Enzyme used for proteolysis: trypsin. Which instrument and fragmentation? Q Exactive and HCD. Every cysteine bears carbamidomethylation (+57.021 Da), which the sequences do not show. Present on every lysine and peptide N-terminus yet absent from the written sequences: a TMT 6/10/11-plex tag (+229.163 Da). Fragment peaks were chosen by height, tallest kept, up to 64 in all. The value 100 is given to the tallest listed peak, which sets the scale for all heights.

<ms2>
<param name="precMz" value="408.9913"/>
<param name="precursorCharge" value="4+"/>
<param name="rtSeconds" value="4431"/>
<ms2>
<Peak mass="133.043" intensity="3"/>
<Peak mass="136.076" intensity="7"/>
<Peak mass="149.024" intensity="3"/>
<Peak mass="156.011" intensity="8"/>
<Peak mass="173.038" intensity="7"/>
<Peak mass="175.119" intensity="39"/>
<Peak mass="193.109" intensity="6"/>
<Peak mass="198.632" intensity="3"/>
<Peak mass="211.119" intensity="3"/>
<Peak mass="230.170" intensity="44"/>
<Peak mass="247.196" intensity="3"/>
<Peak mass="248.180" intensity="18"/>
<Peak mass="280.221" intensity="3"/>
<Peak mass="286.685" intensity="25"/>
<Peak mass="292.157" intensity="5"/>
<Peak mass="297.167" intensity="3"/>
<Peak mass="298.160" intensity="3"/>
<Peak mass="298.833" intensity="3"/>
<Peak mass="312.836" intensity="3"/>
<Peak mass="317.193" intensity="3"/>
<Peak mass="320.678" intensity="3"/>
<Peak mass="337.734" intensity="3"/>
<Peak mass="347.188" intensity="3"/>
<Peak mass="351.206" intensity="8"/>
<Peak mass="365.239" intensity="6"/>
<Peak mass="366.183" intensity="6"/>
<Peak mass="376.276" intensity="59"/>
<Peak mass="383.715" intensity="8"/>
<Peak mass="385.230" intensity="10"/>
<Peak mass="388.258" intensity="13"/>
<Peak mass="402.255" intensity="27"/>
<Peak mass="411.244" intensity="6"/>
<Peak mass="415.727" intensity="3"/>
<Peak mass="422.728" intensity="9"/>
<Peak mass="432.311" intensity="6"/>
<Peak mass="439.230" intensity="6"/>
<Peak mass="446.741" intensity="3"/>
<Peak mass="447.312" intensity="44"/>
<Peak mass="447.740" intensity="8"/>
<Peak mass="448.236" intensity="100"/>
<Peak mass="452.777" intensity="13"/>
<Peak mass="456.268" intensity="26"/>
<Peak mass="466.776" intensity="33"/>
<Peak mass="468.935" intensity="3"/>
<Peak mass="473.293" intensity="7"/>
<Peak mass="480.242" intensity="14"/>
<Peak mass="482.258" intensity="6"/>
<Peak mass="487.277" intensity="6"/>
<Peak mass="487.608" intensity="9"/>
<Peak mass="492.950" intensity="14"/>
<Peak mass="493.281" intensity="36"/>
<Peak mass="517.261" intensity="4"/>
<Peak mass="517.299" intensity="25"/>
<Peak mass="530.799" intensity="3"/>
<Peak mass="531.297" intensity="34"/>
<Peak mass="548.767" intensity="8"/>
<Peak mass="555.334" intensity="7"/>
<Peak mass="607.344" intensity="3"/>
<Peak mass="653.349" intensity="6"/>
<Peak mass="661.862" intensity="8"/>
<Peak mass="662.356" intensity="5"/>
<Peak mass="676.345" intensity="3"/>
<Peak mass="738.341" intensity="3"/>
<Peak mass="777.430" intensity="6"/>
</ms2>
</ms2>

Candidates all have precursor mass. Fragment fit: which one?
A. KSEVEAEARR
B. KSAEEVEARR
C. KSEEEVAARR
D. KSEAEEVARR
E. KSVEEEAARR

The answer is C.

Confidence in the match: 0.99
Peak identities: y1 175.12 | y3 402.26 | y4 473.29 | y5++ 286.69 | y6++ 351.21 | y7++ 415.73 | b2++ 337.73 | b4++ 466.78 | b5++ 531.30 | y3-NH3 385.23 | y4-NH3 456.27 | y5-NH3 555.33 | b7-H2O++ 607.34 | tag ion 230.17